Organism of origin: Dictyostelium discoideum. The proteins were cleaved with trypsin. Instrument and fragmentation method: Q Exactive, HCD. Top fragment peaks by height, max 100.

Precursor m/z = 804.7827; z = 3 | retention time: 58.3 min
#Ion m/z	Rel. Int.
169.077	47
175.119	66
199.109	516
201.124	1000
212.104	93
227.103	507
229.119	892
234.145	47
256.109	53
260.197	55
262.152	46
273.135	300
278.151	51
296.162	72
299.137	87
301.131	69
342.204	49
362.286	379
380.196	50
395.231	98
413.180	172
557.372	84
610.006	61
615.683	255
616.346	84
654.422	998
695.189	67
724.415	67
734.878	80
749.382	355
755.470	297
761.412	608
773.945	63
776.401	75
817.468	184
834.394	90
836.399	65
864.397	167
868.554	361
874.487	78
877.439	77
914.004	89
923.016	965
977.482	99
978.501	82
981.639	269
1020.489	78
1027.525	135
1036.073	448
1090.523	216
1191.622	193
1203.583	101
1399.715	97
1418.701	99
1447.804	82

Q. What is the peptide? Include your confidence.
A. DLIPEPNSVTNNHIITPPTVIK (99%)

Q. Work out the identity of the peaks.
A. 199.109 = internal TP, 201.124 = a2, 212.104 = internal PN, 227.103 = internal PE, 229.119 = b2, 260.197 = y2, 278.151 = internal TPP-H2O, 296.162 = internal TPP, 299.137 = internal PNS, 342.204 = b3, 395.231 = internal PPTV, 557.372 = y5, 654.422 = y6, 724.415 = y13²⁺, 755.470 = y7, 773.945 = y14²⁺, 817.468 = y15²⁺, 868.554 = y8, 874.487 = y16²⁺, 914.004 = y17-H2O²⁺, 923.016 = y17²⁺, 981.639 = y9, 1027.525 = b19²⁺, 1036.073 = y19²⁺, 1447.804 = y13